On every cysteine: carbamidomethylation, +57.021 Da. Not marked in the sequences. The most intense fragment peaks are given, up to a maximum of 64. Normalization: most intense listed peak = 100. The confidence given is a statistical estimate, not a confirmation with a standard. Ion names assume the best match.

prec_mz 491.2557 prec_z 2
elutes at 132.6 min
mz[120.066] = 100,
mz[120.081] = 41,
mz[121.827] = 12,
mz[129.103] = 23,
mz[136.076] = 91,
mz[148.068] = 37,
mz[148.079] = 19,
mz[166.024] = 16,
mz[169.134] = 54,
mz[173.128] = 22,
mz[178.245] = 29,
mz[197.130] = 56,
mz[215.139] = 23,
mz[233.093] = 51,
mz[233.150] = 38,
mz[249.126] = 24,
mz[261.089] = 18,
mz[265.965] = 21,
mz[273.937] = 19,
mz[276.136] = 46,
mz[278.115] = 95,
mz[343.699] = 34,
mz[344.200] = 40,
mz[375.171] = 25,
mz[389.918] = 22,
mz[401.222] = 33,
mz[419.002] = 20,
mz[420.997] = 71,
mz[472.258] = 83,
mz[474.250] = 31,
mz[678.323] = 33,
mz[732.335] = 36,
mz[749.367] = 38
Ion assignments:
y1	120.066
immonium F	120.081
immonium Y	136.076
internal PV-CO	169.134
internal PV	197.130
y2-H2O	215.139
y2	233.150
b2-NH3	261.089
internal FGA	276.136
b2	278.115
internal PVF	344.200
b3	375.171
internal PVFG	401.222
internal PVFGA	472.258
b6	678.323
b7-NH3	732.335
b7	749.367
Possible identities:
1. YNPVFGALT 99%
PTMs: none
Elemental formula: C47H68N10O13
Calculated monoisotopic mass: 980.4967 Da
Mass error: +0.1 ppm
Share of listed intensity explained: 65%
Bond coverage: 5 of 8
Residues whose order the peaks leave open: Y1-N2, V4-G6

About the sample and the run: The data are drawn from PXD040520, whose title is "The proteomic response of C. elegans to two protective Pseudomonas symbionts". Sample: Caenorhabditis elegans. Conditions of this sample: material: whole body; genotype: wild type; treatment: Pseudomonas lurida MYb11; time: 12 h post L4 (young adult); medium: peptone-free medium plates. Proteolytic enzyme: trypsin. Data were collected with HCD fragmentation on Orbitrap Fusion Lumos.